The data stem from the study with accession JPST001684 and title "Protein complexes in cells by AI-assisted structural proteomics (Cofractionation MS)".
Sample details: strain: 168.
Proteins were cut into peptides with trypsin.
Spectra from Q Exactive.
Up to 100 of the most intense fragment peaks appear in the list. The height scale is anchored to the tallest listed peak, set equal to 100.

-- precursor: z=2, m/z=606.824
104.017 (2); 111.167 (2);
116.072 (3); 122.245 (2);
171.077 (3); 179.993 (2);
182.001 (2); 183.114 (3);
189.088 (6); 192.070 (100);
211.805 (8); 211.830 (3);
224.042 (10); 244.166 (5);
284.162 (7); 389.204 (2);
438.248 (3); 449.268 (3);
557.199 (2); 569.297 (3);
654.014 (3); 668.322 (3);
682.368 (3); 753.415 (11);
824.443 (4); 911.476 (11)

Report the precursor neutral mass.
The m/z less the proton mass (1.00728), all multiplied by 2, is 1211.633 Da.

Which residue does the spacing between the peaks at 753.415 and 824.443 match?
Between the peaks lies a gap of 71.028, matching alanine (A), for which the residue mass is 71.037.

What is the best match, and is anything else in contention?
{"STLSAAIMGHPK": "very high"}

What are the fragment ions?
171.077: b2-H2O, 189.088: b2, 244.166: y2, 284.162: b3-H2O, 389.204: b4, 438.248: y4, 569.297: y5, 682.368: y6, 753.415: y7, 824.443: y8, 911.476: y9

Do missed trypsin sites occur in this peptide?
Missed sites: 0.

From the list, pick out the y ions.
y2, y4, y5, y6, y7, y8 and y9.

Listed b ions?
b2 and b4.

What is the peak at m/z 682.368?
The peak at m/z 682.368 is the ion y6, which here means the last 6 residues (IMGHPK), charge 1+.